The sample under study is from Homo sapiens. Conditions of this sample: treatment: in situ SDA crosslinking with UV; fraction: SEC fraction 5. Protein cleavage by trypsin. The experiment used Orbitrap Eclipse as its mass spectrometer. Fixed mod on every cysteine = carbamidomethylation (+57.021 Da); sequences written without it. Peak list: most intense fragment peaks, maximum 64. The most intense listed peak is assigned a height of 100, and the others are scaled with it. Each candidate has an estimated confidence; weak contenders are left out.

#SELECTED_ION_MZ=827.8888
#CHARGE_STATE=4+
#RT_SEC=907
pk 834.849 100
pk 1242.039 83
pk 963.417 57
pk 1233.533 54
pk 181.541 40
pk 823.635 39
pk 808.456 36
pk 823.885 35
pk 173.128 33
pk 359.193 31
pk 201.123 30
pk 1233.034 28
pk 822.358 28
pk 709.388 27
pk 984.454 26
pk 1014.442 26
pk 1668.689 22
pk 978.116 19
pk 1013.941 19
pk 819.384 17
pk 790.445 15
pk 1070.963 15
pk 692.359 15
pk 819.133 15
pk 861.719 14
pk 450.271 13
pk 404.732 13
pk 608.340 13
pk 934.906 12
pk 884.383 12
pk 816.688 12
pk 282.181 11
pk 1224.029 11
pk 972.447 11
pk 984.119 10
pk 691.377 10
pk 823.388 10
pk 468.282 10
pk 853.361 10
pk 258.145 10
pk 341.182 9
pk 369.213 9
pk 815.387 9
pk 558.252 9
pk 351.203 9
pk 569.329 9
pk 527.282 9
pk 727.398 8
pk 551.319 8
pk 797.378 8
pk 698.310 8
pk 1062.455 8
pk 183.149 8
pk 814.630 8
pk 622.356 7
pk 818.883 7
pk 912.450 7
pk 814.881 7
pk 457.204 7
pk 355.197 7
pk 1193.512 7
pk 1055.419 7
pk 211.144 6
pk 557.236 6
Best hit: TVGTPIASVPGSTNTGTVPGSEKDSDSMETEEK, 90%
Calculated monoisotopic mass: 3307.5249 Da
Error: +0.3 ppm
Explained intensity: 73%
Backbone bonds with an ion: 15 of 32
Protein: 26S proteasome non-ATPase regulatory subunit 1 (PSMD1, Q99460)
Organism: Homo sapiens
Residues the ladder does not order: T1-V2, P5-I6, A7-S8, G11-T13, P19-D24, S25-D26, S27-K33
Matched peaks: 853.361 is y_7, 1055.419 is y_9, 1668.689 is y_15, 834.849 is y_15 2+, 884.383 is y_16 2+, 934.906 is y_17 2+, 963.417 is y_18 2+, 1013.941 is y_19 2+, 1070.963 is y_20 2+, 1193.512 is y_23 2+, 1242.039 is y_24 2+, 984.119 is y_29 3+, 201.123 is b_2, 258.145 is b_3, 359.193 is b_4, 569.329 is b_6, 727.398 is b_8, 1062.455 is y_20-NH3 2+, 1233.034 is y_24-H2O 2+, 1233.533 is y_24-NH3 2+, 341.182 is b_4-H2O, 551.319 is b_6-H2O, 622.356 is b_7-H2O, 709.388 is b_8-H2O, 808.456 is b_9-H2O, 173.128 is a_2, 823.388 is p-H2O 4+, 823.635 is p-NH3 4+, 183.149 is PI-CO internal, 211.144 is PI internal, 282.181 is PIA internal, 355.197 is VGTP internal, 369.213 is GTPI internal, 457.204 is PGSTN internal, 468.282 is PIASV internal, 558.252 is PGSTNT internal, 823.885 is p-NH3 4+ isotope, 984.454 is y_29 3+ isotope, 1014.442 is y_19 2+ isotope